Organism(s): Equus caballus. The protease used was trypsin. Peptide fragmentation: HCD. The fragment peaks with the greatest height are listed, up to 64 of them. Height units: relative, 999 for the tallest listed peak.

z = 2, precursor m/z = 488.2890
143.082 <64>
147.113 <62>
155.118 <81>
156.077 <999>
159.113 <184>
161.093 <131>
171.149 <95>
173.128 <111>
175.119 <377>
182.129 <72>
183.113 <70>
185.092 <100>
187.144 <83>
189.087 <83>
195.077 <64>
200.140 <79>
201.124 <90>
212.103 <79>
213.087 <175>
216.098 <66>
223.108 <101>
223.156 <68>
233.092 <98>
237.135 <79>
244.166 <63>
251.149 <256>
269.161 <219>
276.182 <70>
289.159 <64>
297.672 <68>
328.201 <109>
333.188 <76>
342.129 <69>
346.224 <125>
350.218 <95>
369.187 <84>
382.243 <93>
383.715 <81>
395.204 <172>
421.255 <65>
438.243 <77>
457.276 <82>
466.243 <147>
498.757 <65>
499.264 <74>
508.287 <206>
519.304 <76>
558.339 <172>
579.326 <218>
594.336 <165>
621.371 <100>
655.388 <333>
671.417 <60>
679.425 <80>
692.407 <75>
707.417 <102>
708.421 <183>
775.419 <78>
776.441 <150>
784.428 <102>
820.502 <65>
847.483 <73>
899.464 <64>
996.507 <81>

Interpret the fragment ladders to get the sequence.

For precursor m/z 488.2890 and charge 2+: neutral mass 974.563 Da.

y series, read from the C-terminus, starting from water plus a proton (19.018):
y1 156.077: +137.059 = H
y2 269.161: +113.084 = L/I
y3 382.243: +113.082 = L/I
y4 519.304: +137.061 = H
y? 776.441: +257.137 = a gap that could be E + K, or R + T
y? 847.483: +71.042 = A
Remaining mass between the last y ion and MH+: 128.09 = K

b series, N-terminal residue first, counted from a proton (1.007):
b2 200.140: +199.133 = a gap that could be A + K
b? 457.276: +257.136 = a gap that could be A + W, or E + K, or R + T
b? 594.336: +137.060 = H
b? 707.417: +113.081 = L/I
b? 820.502: +113.085 = L/I
Final b -> MH+ less water: 137.06 = H

What the steps support is KA[257.136]HLLH; they leave the rest open. L stands for leucine or isoleucine, which have the same mass.

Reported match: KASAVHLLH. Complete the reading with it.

- SAV: calculated 257.138, observed 257.136
Total: 974.566 Da calculated, 974.563 Da from the precursor.

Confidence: 0.99
Identified fragments: [(156.077, "y1"), (182.129, "b2-H2O"), (183.113, "b2-NH3"), (200.140, "b2"), (251.149, "y2-H2O"), (269.161, "y2"), (289.159, "b6-NH3 2+"), (297.672, "b6 2+"), (350.218, "internal VHL"), (382.243, "y3"), (395.204, "internal SAVH"), (421.255, "internal AVHL"), (457.276, "b5"), (519.304, "y4"), (594.336, "b6"), (679.425, "a7"), (707.417, "b7"), (776.441, "y7"), (820.502, "b8"), (847.483, "y8")]
Probably mixed in: TSYNPDEPPKTGR (3+, m/z 487.90): y1 175.119, b2 189.087, y3 333.188, y5 558.339, y6 655.388, y7 784.428, y9 996.507